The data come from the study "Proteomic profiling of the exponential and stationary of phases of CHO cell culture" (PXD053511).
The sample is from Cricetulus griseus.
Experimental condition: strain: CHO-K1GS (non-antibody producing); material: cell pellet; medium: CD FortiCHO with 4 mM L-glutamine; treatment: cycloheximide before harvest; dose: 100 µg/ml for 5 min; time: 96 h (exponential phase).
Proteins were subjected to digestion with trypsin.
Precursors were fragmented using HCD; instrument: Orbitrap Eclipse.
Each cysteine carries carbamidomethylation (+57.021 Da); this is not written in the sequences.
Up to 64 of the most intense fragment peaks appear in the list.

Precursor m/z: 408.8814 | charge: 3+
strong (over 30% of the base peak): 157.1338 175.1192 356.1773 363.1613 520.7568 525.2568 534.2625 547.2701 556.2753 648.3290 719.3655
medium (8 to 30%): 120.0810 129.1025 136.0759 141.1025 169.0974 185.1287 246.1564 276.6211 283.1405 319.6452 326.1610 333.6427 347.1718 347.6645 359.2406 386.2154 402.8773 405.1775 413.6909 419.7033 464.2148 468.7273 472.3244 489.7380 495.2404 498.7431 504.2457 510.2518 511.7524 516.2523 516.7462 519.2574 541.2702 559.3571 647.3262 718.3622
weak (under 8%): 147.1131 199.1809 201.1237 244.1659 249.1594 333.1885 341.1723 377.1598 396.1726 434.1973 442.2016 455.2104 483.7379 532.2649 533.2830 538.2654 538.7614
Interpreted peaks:
mz,ion
175.1192,y1 +R
246.1564,y2 +A
359.2406,y3 +I
472.3244,y4 +L
559.3571,y5 +S
413.6909,y7^2+ +D(+37.95)N
464.2148,y8^2+ +T
520.7568,y9^2+ +L
556.2753,y10^2+ +A
185.1287,b2 +IA
405.1775,y7-NH3^2+
455.2104,y8-H2O^2+
511.7524,y9-H2O^2+
547.2701,y10-H2O^2+
157.1338,a2
402.8773,precursor-H2O^3+
Proposed peptide: IALTDNSLIAR with a calcium ion in place of two protons (+37.947 Da) (unlocalised) (probable)
Neutral mass: 1223.622 Da